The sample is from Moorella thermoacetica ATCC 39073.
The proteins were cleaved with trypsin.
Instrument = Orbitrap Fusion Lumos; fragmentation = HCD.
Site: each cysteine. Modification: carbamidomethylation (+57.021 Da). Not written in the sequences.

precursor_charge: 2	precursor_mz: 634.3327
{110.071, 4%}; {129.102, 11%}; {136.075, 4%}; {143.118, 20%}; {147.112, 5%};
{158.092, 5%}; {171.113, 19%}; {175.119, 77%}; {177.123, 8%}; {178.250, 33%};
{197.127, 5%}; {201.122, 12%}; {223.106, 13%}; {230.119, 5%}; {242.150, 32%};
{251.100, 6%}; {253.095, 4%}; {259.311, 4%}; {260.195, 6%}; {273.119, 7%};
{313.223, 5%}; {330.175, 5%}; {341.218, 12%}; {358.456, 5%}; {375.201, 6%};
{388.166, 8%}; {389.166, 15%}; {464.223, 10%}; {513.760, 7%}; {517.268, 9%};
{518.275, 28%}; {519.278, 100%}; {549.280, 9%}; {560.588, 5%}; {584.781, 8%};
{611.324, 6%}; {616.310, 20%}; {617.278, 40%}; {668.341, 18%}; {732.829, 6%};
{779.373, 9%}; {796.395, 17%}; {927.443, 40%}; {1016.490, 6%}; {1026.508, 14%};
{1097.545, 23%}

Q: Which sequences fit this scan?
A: AVAVMQGHELGR
Reliability: 99%

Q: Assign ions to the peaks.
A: y1 175.119 | y5 611.324 | y6 668.341 | y7 796.395 | y8 927.443 | y8++ 464.223 | y9 1026.508 | y9++ 513.760 | y10 1097.545 | y10++ 549.280 | b2 171.113 | b3 242.150 | b4 341.218 | y1-NH3 158.092 | y7-NH3 779.373 | a2 143.118 | a4 313.223 | imm(H) 110.071

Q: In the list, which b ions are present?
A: b2, b3 and b4.

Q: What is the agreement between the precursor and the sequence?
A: Computed m/z 634.3324, giving +0.4 ppm error.

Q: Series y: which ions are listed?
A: y1, y5, y6, y7, y8, y9 and y10.